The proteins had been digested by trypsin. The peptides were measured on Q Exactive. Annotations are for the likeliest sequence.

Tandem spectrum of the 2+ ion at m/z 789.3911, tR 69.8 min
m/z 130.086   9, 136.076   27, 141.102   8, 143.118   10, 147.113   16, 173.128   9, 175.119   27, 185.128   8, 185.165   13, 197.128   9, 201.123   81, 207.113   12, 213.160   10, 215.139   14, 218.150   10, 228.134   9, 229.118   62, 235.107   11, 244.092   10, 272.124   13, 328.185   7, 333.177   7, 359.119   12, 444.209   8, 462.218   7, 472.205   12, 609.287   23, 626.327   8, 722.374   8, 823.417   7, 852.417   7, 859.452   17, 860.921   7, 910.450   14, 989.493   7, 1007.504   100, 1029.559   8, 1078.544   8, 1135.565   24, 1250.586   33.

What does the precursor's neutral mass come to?
It comes to 1576.768 Da, via (m/z − 1.00728) × 2.

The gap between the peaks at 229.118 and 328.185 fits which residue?
The spacing of 99.067 matches valine (V), whose residue mass is 99.068.

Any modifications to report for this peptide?
Yes. Reportable: deamidation on N13.

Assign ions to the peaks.
147.113: y1
218.150: y2
333.177: y3
462.218: y4
609.287: y5
722.374: y6
823.417: y7
910.450: y8
1007.504: y9
1078.544: y10
1135.565: y11
1250.586: y12
229.118: b2
328.185: b3
130.086: y1-NH3
444.209: y4-H2O
989.493: y9-H2O
201.123: a2
185.165: int. LV-CO
197.128: int. TI-H2O
213.160: int. LV
215.139: int. TI
244.092: int. DGA
272.124: int. VDG

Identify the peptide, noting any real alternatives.
DLVDGAPSTIFEN[+0.9840]AK
ID confidence: very high, 99%

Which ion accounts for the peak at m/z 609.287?
At m/z 609.287: y5, corresponding to the last 5 residues (FENAK), charge 1+.

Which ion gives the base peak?
The peak at m/z 1007.504 belongs to y9, i.e. the last 9 residues (PSTIFENAK), charge 1+.

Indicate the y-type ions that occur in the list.
y1, y2, y3, y4, y5, y6, y7, y8, y9, y10, y11 and y12.

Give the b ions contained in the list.
b2 and b3.